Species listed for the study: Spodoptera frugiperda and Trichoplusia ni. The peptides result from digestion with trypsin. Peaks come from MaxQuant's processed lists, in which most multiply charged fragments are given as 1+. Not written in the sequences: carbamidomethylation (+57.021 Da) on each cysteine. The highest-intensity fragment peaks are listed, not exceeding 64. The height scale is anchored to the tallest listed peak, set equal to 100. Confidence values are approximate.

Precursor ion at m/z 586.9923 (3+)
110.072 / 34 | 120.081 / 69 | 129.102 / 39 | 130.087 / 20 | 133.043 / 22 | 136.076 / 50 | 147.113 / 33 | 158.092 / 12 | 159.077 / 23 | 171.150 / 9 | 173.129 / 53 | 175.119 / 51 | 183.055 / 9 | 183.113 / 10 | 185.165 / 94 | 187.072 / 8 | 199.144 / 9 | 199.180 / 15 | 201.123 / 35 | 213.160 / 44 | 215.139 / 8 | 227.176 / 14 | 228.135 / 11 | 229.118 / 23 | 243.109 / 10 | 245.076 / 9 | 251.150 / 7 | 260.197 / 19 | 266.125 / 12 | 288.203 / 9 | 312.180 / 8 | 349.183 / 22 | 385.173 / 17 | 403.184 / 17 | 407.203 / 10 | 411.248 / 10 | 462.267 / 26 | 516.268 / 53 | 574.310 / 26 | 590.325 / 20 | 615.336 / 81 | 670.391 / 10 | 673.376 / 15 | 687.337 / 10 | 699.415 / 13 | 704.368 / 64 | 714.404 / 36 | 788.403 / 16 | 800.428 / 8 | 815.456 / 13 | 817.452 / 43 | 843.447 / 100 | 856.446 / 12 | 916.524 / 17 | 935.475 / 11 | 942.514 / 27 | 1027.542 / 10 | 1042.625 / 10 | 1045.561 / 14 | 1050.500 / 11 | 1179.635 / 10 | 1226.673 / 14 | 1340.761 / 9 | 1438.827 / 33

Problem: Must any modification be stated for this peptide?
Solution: No, none to report.

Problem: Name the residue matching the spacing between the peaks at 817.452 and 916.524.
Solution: The residue matching the gap of 99.072 is valine (V), residue mass 99.068.

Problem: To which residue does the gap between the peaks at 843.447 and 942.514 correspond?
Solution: Peak-to-peak difference 99.067; matches valine (V), residue mass 99.068.

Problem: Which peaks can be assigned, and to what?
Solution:
* 110.072 = immonium H
* 158.092 = y1-NH3
* 171.150 = int(VV-CO)
* 173.129 = int(LS-CO)
* 175.119 = y1
* 183.113 = int(LS-H2O)
* 185.165 = int(LV-CO)
* 199.144 = int(VV)
* 201.123 = int(LS)
* 213.160 = int(LV)
* 228.135 = int(LN)
* 229.118 = int(VE)
* 243.109 = int(NQ)
* 251.150 = int(HL)
* 266.125 = b2
* 349.183 = y3
* 385.173 = b3-H2O
* 403.184 = b3
* 462.267 = y4
* 516.268 = b4
* 590.325 = y5
* 615.336 = b5
* 687.337 = y6-NH3
* 704.368 = y6
* 714.404 = b6
* 800.428 = y7-NH3
* 815.456 = a7
* 817.452 = y7
* 843.447 = b7
* 916.524 = y8
* 942.514 = b8
* 1045.561 = y9
* 1226.673 = y11-NH3

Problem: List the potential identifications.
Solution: HQHLVVEVLNQLSSR (0.99)

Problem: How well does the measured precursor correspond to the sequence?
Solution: Calculation gives m/z 586.9918, hence an error of +0.8 ppm.

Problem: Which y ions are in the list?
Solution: y1, y3, y4, y5, y6, y7, y8 and y9.

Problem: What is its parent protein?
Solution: Cullin-1 (LOC118279685, A0A9R0E4L5, Spodoptera frugiperda), residues 746 to 760 (not unique: other genes encoding it, 3).

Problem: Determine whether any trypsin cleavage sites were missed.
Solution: Missed sites: 0.